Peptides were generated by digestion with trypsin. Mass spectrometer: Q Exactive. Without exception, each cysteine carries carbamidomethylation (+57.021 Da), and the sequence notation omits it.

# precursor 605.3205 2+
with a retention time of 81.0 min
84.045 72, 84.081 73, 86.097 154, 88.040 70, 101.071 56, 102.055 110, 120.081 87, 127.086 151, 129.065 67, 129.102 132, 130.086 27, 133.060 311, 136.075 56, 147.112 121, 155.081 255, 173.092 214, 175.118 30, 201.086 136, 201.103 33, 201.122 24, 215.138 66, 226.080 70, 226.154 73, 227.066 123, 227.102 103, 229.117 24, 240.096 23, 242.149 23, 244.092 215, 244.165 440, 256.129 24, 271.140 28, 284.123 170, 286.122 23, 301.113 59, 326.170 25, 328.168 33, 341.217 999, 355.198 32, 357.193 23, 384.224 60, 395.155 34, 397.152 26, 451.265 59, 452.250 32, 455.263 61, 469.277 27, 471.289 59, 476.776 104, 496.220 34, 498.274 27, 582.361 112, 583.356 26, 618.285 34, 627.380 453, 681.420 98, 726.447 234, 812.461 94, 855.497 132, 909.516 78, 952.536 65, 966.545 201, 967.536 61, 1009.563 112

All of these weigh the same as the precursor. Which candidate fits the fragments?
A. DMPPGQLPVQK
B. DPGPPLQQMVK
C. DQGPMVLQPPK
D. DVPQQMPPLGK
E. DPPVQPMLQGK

C = DQGPMVLQPPK.

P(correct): 0.99
Peak identities: Q-NH3 immonium at 84.05 | K-NH3 immonium at 84.08 | L/I immonium at 86.10 | a1 at 88.04 | Q immonium at 101.07 | int. GP-CO at 127.09 | y1-H2O at 129.10 | y1-NH3 at 130.09 | y1 at 147.11 | int. GP at 155.08 | b2-H2O at 226.08 | y2-H2O at 226.15 | b2-NH3 at 227.07 | int. LQ at 242.15 | b2 at 244.09 | y2 at 244.17 | int. GPM at 286.12 | b3 at 301.11 | int. PMV at 328.17 | y3 at 341.22 | y4-H2O at 451.27 | y4-NH3 at 452.25 | y8++ at 455.26 | y4 at 469.28 | y5 at 582.36 | y6 at 681.42 | y7 at 812.46 | y8 at 909.52 | y9 at 966.55